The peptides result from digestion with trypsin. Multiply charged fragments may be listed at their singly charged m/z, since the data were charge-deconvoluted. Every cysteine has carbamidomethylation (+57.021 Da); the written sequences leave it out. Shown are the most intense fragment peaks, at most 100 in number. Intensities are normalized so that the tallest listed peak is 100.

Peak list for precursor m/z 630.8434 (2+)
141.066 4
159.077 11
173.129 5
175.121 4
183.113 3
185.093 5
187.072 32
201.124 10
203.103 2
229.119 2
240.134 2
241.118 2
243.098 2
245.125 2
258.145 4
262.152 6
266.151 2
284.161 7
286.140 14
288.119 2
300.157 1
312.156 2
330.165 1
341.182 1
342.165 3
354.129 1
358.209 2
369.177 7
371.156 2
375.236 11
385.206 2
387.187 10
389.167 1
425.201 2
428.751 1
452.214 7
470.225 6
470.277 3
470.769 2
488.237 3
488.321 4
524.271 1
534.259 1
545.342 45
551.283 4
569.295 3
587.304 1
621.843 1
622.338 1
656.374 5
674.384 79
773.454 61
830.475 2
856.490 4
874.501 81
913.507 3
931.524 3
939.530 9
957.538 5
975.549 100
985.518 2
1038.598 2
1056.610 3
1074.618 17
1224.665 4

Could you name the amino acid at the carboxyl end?
Arginine (R).

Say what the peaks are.
* 975.549 = y9
* 874.501 = y8
* 674.384 = y6
* 773.454 = y7
* 545.342 = y5
* 187.072 = b2
* 1074.618 = y10
* 286.140 = b3
* 375.236 = y3
* 159.077 = a2
* 201.124 = int(VT)
* 387.187 = b4
* 369.177 = b4-H2O
* 470.225 = b5-H2O
* 262.152 = y2
* 173.129 = int(VT-CO)
* 957.538 = y9-H2O
* 656.374 = y6-H2O
* 185.093 = int(TT-H2O)
* 488.321 = y4
* 258.145 = a3
* 856.490 = y8-H2O
* 175.121 = y1
* 183.113 = int(VT-H2O)
* 569.295 = b6-H2O
* 488.237 = b5
* 1056.610 = y10-H2O
* 203.103 = int(TT)
* 312.156 = int(EVT-H2O)
* 358.209 = y3-NH3
* 229.119 = int(EV)
* 245.125 = y2-NH3
* 330.165 = int(EVT)
* 428.751 = y8-H2O++
* 587.304 = b6
* 300.157 = int(EGI)
* 621.843 = p-H2O++

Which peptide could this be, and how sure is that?
1. GEVTTVEGILSR (confidence 0.99)

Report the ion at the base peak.
m/z 975.549 = y9; the last 9 residues (TTVEGILSR), charge 1+.